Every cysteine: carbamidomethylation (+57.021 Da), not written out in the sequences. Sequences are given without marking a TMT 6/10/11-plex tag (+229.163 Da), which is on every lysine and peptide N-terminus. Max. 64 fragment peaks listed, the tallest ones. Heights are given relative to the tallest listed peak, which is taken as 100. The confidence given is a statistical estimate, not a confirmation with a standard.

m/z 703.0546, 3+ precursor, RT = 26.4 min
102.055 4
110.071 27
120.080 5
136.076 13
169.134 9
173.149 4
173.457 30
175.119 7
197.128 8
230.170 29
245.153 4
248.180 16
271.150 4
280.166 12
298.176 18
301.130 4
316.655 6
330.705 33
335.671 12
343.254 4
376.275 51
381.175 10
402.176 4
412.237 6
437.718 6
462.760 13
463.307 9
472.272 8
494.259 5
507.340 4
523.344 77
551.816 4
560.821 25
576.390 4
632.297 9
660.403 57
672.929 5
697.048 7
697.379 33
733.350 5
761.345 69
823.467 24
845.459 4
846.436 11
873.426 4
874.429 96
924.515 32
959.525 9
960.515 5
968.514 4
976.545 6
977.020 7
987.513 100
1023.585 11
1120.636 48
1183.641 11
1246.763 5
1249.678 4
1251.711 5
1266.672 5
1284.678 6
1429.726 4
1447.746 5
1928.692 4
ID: NQCELLPVTYHFK
How sure: high
Modifications: only the fixed ones; Bond coverage: 11 of 12; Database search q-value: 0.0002; Source protein: Cilia- and flagella-associated protein 47 (CFAP47, Q6ZTR5); Residues: 438-450; Organism: Homo sapiens; Order taken from the database: N1-Q2
Peak labels:
376.275,y1 +K
523.344,y2 +F
660.403,y3 +H
330.705,y3²⁺
823.467,y4 +Y
412.237,y4²⁺
924.515,y5 +T
462.760,y5²⁺
1023.585,y6 +V
1120.636,y7 +P
560.821,y7²⁺
472.272,b2 +NQ
632.297,b3 +C
761.345,b4 +E
874.429,b5 +L
987.513,b6 +L
1183.641,b8 +PV
1284.678,b9 +T
1447.746,b10 +Y
551.816,y7-H2O²⁺
1266.672,b9-H2O
1429.726,b10-H2O
733.350,a4
846.436,a5
697.048,p-H2O³⁺
697.379,p-NH3³⁺
169.134,PV-CO internal
197.128,PV internal
280.166,PVT-H2O internal
298.176,PVT internal
301.130,YH internal
402.176,TYH internal
102.055,E immonium
110.071,H immonium
120.080,F immonium
136.076,Y immonium
230.170,tag ion

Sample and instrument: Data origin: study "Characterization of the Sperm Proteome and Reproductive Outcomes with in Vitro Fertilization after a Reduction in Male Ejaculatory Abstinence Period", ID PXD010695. Taxonomy: Homo sapiens. Sample conditions: material: sperm from semen; clinical group: normal. Enzymatic digestion was performed using trypsin. Instrument and fragmentation method: Orbitrap Fusion, HCD.